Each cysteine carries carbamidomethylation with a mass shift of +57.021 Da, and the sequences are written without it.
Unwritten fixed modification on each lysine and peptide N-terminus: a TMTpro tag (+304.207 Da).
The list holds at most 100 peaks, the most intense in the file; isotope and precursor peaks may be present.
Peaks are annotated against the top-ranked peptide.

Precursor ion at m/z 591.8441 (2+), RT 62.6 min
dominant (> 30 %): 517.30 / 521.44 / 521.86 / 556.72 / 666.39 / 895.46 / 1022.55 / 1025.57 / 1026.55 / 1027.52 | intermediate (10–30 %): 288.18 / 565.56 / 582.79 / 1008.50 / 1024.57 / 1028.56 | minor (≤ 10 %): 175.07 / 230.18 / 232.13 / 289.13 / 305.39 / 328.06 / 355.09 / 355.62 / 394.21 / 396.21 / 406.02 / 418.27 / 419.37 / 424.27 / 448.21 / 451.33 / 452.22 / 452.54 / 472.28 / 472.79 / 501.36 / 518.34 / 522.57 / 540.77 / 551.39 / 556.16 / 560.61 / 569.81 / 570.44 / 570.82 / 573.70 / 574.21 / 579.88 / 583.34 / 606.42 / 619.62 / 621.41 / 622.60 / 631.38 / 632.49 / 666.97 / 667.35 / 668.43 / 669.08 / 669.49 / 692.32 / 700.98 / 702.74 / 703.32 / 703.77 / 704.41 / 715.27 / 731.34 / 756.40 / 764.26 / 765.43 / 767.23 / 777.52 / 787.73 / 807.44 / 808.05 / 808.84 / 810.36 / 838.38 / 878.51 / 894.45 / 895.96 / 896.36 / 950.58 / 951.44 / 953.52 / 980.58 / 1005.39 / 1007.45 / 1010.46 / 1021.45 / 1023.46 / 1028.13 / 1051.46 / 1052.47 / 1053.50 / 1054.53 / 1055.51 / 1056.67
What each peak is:
m/z 175.07: y1
m/z 288.18: y2
m/z 517.30: y5
m/z 518.34: y5 iso1
m/z 551.39: b2
m/z 582.79: precursor-H2O 2+
m/z 666.39: b3
m/z 731.34: y7
m/z 838.38: b5
m/z 895.46: b6
m/z 1008.50: b7
Rank 1: FVDTAGIR, 99%
Calculated mass: 1181.6729 Da | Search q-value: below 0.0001 | From protein: GTPase Der (der, A0A291Q5A9) | Precursor neutral mass: 1181.674 Da | Stretches of unproven order: T4-A5

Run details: The sample was obtained from Streptomyces formicae. For digestion, trypsin was used. The instrument was Orbitrap Eclipse, and the fragmentation method was CID. Fragment m/z values are accurate only to about 0.5.